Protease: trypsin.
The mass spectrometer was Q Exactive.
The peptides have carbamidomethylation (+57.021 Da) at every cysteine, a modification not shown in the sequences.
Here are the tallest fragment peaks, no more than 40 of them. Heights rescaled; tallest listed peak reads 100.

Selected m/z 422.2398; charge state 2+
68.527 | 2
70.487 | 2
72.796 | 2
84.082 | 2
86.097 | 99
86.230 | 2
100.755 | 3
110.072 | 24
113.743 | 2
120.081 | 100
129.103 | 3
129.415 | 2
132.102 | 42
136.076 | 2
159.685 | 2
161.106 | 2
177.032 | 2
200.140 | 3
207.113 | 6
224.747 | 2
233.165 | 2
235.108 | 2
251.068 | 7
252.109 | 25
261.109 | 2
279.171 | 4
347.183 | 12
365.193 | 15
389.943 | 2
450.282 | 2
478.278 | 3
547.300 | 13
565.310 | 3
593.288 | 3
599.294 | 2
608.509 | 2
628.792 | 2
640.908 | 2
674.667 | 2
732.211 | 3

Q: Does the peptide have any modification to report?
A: None.

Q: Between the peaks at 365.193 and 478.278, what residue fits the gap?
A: Gap: 113.085 | Match: leucine or isoleucine (L/I) | Residue mass: 113.084

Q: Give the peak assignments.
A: {"132.102": "y1 +I", "279.171": "y2 +F", "252.109": "b2 +HN", "365.193": "b3 +L", "478.278": "b4 +I", "565.310": "b5 +S", "347.183": "b3-H2O", "547.300": "b5-H2O", "450.282": "a4", "207.113": "internal-SF-CO", "235.108": "internal-SF", "86.097": "immonium L/I", "110.072": "immonium H", "120.081": "immonium F"}

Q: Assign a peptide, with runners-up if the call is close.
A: HNLISFI
Confidence: 95%
Other candidates: none close

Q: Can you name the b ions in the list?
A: b2, b3, b4 and b5.